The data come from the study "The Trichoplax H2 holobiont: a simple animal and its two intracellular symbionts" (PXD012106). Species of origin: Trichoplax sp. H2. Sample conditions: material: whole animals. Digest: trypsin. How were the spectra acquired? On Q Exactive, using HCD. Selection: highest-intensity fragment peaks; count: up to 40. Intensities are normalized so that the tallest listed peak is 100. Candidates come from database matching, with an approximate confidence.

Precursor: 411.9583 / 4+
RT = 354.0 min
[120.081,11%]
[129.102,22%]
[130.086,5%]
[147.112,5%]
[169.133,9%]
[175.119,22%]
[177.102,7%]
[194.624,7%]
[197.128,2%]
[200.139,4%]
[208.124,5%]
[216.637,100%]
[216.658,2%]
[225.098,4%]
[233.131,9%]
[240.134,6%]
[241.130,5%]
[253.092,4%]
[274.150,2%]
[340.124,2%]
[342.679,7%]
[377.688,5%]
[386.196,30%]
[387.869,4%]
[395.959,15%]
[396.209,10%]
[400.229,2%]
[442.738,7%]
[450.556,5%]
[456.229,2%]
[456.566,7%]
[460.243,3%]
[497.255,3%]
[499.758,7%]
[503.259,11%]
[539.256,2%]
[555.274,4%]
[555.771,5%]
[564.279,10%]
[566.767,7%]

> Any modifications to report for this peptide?
Yes, it is modified: oxidation on M1.

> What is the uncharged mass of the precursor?
1643.804 Da = 4 × (m/z − 1.00728).

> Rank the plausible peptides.
- M(+15.99)IEKENISHDTRR, 99%

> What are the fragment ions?
216.64 is y3^2; 386.20 is y6^2; 175.12 is y1; 395.96 is precursor-CH4SO^4; 396.21 is precursor-CH4SO^4 M+1; 564.28 is y9^2; 233.13 is a2; 342.68 is y5^2; 499.76 is y8^2; 442.74 is y7^2; 208.12 is y3-NH3^2; 555.77 is y9-NH3^2; 555.27 is y9-H2O^2; 253.09 is HD internal; 225.10 is SH internal; 274.15 is y4^2; 197.13 is b2-CH4SO; 340.12 is SHD internal